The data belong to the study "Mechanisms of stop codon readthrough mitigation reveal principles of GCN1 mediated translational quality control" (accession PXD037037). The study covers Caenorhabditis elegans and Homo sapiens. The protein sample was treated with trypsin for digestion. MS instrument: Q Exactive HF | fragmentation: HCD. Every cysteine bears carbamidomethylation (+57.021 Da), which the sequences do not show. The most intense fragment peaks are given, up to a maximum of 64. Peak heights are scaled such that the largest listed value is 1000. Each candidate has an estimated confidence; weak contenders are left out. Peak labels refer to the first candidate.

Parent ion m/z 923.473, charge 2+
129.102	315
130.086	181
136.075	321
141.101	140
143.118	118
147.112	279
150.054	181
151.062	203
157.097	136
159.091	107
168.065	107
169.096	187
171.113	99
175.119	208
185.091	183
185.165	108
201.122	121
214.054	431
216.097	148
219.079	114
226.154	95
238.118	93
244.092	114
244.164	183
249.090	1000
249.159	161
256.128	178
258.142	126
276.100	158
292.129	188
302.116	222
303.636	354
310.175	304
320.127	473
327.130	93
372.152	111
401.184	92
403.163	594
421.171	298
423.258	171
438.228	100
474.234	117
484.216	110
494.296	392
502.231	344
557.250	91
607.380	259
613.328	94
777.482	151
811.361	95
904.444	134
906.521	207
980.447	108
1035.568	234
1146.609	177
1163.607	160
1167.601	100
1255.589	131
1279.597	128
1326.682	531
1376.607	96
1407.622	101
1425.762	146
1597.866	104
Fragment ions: y1-H2O+ (129.102); y1-NH3+ (130.086); immonium Y (136.075); int(GI-CO) (143.118); y1+ (147.112); int(GI) (171.113); b2-CH4SO+ (185.091); int(TV) (201.122); int(M(+15.99)A) (219.079); b2+ (249.090); b3-CH4SO+ (256.128); a3+ (292.129); b3-H2O+ (302.116); y2+ (310.175); b3+ (320.127); b4-H2O+ (403.163); b4+ (421.171); y3+ (423.258); y4+ (494.296); b5-H2O+ (502.231); y5+ (607.380); y7+ (777.482); b7+ (811.361); y8+ (906.521); y9+ (1035.568); y10-NH3+ (1146.609); y11+ (1326.682); y12+ (1425.762)
Rank 1: TM(+15.99)ATVYQEEGILALYK, 0.90
Modifications: oxidation on M2
Chemical formula: C83H132N18O27S
Monoisotopic mass: 1844.9230 Da
Cleavages seen: 12 of 15
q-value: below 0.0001
From protein: Mitochondrial 2-oxodicarboxylate carrier (SLC25A21, Q9BQT8)
Location: 253-268